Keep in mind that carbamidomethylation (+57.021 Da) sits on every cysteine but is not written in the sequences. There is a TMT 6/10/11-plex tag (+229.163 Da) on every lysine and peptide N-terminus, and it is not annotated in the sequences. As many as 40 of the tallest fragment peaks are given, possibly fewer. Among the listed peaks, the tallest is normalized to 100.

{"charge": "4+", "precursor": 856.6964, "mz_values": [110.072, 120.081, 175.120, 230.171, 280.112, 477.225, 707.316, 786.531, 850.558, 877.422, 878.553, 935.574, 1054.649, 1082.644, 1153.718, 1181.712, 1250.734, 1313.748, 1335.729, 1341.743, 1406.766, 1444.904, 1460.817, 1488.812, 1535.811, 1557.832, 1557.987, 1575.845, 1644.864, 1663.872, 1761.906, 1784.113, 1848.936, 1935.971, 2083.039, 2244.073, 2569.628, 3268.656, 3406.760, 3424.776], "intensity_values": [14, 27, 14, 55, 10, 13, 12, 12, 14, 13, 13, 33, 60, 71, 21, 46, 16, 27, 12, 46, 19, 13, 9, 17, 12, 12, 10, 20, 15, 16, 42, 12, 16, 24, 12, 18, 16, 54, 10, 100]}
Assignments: Imm-F at 120.081; y_1 at 175.120; whole tag at 230.171; y_4 at 477.225; y_6 at 707.316; a_4 at 850.558; y_8 at 877.422; b_4 at 878.553; b_5 at 935.574; a_6 at 1054.649; b_6 at 1082.644; a_7 at 1153.718; b_7 at 1181.712; a_8 at 1313.748; y_10 at 1335.729; b_8 at 1341.743; y_11 at 1406.766; a_9 at 1460.817; b_9 at 1488.812; y_12 at 1535.811; b_10-H2O at 1557.832; b_10 at 1575.845; b_11-H2O at 1644.864; y_14 at 1761.906; y_15 at 1848.936; y_16 at 1935.971; y_17 at 2083.039
Proposed sequence: SKGFGFVCFSSPEEATKAVTEMNGR, 0.99
Elemental formula: C142[13C]12H242N35[15N]3O45S2
Monoisotopic mass: 3422.7571 Da
Cleavages seen: 15 of 24
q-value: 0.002
Neutral mass: 3422.756 Da

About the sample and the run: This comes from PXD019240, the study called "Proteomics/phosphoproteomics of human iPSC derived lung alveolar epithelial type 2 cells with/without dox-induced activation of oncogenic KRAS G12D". Species: Homo sapiens. Digestion of the proteins employed trypsin. The instrument was Q Exactive HF-X. Charge deconvolution was applied to those fragments whose charge was readable.